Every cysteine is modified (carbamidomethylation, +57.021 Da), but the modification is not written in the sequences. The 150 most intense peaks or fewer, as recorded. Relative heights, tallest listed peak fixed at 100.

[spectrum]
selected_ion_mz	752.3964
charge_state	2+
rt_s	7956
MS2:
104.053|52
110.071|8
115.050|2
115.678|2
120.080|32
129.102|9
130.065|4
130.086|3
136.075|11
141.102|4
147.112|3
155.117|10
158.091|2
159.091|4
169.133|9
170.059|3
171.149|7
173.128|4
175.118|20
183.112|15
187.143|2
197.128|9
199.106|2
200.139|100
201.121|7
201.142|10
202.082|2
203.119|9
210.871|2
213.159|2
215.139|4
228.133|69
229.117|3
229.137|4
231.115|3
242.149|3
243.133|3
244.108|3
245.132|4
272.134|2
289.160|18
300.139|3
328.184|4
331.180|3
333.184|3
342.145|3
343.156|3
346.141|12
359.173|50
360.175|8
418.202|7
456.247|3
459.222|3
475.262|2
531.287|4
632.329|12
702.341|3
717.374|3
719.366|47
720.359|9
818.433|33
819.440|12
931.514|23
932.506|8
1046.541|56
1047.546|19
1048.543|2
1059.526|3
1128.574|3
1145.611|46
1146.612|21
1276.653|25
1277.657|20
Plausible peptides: {"NLMVDLVSTLENR": 0.99}
Formula: C63H110N18O22S; Backbone bonds with an ion: 11 of 12; Precursor neutral mass: 1502.778 Da
Fragment ions: 104.053 immonium M, 158.091 y1-NH3, 175.118 y1, 187.143 internal-TL-CO, 197.128 internal-TL-H2O, 200.139 a2, 201.121 internal-DL-CO, 201.142 a2 M+1, 203.119 internal-MV-CO, 213.159 internal-LV, 215.139 internal-TL, 228.133 b2, 229.117 internal-DL, 229.137 b2 M+1, 231.115 internal-MV, 243.133 internal-LE, 245.132 internal-LM, 272.134 y2-NH3, 289.160 y2, 328.184 internal-VDL, 331.180 a3, 342.145 b3-NH3, 346.141 internal-MVD, 359.173 b3, 360.175 b3 M+1, 418.202 y3, 459.222 internal-LMVD, 531.287 y4, 632.329 y5, 702.341 y6-NH3, 719.366 y6, 818.433 y7, 819.440 y7 M+1, 931.514 y8, 1046.541 y9, 1047.546 y9 M+1, 1048.543 y9 M+2, 1128.574 y10-NH3, 1145.611 y10, 1146.612 y10 M+1, 1276.653 y11, 1277.657 y11 M+1

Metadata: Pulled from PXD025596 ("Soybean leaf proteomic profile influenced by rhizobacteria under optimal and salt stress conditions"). Source species: Glycine max. Sample details: material: leaf; setting: growth chamber, vermiculite; time: 28 days after planting. Digested with trypsin. The instrument used was Q Exactive HF.